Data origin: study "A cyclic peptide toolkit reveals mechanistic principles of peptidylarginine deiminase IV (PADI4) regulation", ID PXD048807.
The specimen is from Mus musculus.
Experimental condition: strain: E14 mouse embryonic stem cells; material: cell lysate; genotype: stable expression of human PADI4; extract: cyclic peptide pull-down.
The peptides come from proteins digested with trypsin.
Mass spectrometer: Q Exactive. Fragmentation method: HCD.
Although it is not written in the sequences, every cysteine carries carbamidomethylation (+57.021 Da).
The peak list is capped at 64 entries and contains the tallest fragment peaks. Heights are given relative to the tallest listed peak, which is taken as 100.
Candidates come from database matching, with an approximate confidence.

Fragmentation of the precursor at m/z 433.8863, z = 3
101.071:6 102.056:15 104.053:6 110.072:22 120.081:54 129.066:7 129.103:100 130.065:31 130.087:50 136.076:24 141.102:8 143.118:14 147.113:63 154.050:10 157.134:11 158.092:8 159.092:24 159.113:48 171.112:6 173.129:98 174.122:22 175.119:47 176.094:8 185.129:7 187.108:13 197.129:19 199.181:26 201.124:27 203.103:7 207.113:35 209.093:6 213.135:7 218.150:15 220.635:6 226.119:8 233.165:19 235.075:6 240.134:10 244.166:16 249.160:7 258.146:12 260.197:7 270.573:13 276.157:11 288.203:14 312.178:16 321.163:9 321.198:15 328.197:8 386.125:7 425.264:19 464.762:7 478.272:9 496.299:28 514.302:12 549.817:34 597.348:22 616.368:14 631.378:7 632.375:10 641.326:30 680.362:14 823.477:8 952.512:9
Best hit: DKESGWTALHR 98%
Modifications: none; Calculated mass: 1298.6367 Da; Precursor error: +0.2 ppm; Matched intensity: 17%; Protein's organism: Mus musculus; Observed mass: 1298.637 Da; Order taken from the database: D1-W6
Annotation:
102.056 → E immonium
110.072 → H immonium
158.092 → y1-NH3
159.092 → W immonium
175.119 → y1
213.135 → y3^2+
226.119 → b2-H2O
312.178 → y2
425.264 → y3
496.299 → y4
597.348 → y5